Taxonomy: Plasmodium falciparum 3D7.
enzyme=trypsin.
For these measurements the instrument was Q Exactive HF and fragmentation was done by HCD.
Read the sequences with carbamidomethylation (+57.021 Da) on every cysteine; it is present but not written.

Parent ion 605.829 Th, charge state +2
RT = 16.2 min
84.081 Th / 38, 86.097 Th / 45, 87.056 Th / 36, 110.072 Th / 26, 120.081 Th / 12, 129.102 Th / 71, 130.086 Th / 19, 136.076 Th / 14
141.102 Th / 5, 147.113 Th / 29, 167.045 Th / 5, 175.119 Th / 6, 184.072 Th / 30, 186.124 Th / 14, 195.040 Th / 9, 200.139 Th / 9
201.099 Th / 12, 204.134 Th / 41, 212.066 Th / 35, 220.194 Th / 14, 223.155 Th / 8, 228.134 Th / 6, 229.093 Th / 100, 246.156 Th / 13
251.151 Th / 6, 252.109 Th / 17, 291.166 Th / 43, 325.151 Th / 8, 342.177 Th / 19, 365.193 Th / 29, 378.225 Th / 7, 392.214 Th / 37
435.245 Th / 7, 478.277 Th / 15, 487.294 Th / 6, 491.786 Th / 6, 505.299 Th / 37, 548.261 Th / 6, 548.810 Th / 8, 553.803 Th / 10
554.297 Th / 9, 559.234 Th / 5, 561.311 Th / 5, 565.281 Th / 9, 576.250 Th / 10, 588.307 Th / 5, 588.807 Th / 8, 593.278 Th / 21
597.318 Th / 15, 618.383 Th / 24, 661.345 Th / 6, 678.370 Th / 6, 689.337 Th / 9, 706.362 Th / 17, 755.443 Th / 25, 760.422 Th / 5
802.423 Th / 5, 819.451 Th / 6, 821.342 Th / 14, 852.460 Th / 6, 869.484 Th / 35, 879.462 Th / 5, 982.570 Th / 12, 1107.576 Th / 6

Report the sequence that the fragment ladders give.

Since the precursor at m/z 605.829 has charge 2+, its neutral mass is 1209.643 Da.

The y-ion series, read from the C-terminus, with a start of 19.018 (water plus a proton):
y1 147.113: +128.095 = K
y2 204.134: +57.021 = G
y3 291.166: +87.032 = S
y4 392.214: +101.048 = T
y5 505.299: +113.085 = L/I
y6 618.383: +113.084 = L/I
y7 755.443: +137.060 = H
y8 869.484: +114.041 = N
y9 982.570: +113.086 = L/I
End of the y ladder to MH+: 228.08 = a gap, perhaps M + P, or N + N

In the b series, reading runs from the N-terminus and begins at a proton (1.007):
b2 229.093: +228.086 = a gap, perhaps M + P, or N + N
b3 342.177: +113.084 = L/I
b5 593.278: +251.101 = a gap, perhaps H + N
b6 706.362: +113.084 = L/I
b7 819.451: +113.089 = L/I

Combined: (228.086 Da)LNHLLTSGK. These steps give only the mass of each gap. Read L as L or I.

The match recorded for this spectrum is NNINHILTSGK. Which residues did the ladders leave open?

NN accounts for the 228.086 gap (calc. 228.086).
Calculated mass 1209.647 Da; observed 1209.643 Da.

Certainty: near certain
Fragment assignments:
* 229.093 = b2
* 129.102 = y1-H2O
* 86.097 = imm L/I
* 291.166 = y3
* 204.134 = y2
* 84.081 = imm K-NH3
* 505.299 = y5
* 392.214 = y4
* 87.056 = a1
* 212.066 = b2-NH3
* 869.484 = y8
* 147.113 = y1
* 365.193 = int INH
* 110.072 = imm H
* 755.443 = y7
* 618.383 = y6
* 593.278 = b5
* 130.086 = y1-NH3
* 342.177 = b3
* 252.109 = int NH
* 706.362 = b6
* 478.277 = int INHI
* 597.318 = precursor-NH3++
* 186.124 = y2-H2O
* 982.570 = y9
* 201.099 = a2
* 576.250 = b5-NH3
* 689.337 = b6-NH3
* 565.281 = a5
* 200.139 = int NI-CO
* 325.151 = b3-NH3
* 548.810 = y10++
* 223.155 = int HI-CO
* 378.225 = y7++
* 435.245 = y8++
* 678.370 = a6
* 852.460 = y8-NH3
* 491.786 = y9++
* 251.151 = int HI
* 819.451 = b7
* 228.134 = int NI
* 802.423 = b7-NH3